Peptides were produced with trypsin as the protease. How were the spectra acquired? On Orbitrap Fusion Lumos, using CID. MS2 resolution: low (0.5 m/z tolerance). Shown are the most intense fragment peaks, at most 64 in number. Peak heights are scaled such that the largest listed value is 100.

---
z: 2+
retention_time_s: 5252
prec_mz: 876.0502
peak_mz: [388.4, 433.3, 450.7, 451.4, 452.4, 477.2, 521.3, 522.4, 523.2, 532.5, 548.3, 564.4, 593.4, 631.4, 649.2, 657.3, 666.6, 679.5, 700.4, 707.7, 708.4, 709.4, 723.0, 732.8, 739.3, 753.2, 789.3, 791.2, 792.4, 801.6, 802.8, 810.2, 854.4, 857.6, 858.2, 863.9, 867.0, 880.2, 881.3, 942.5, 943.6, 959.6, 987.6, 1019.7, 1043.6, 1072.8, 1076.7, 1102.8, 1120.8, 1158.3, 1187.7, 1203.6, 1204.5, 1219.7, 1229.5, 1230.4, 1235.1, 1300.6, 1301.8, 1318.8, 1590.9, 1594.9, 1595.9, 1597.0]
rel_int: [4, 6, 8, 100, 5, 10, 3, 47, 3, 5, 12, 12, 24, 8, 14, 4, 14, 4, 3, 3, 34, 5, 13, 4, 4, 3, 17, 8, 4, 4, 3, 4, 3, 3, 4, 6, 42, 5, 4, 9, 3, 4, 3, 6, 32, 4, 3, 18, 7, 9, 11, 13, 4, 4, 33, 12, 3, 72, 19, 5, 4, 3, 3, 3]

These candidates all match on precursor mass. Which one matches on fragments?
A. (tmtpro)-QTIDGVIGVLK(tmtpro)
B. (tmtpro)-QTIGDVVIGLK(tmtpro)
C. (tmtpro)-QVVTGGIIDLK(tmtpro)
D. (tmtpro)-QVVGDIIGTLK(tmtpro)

C, that is, (tmtpro)-QVVTGGIIDLK(tmtpro). In terms of matched b and y ions, the counts are 6 for A, 6 for B, 17 for C and 10 for D.

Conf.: 0.99
Fragment annotation: y1 at 451.4, y1 13C at 452.4, b2 at 532.5, y2 at 564.4, b3 at 631.4, y3 at 679.5, b5 at 789.3, precursor-H2O^2 at 867.0, b7-NH3 at 942.5, b7-NH3 13C at 943.6, b7 at 959.6, y7 at 1019.7, b8 at 1072.8, y8-H2O at 1102.8, y8 at 1120.8, b9 at 1187.7, y9 at 1219.7, b10 at 1300.6, y10 at 1318.8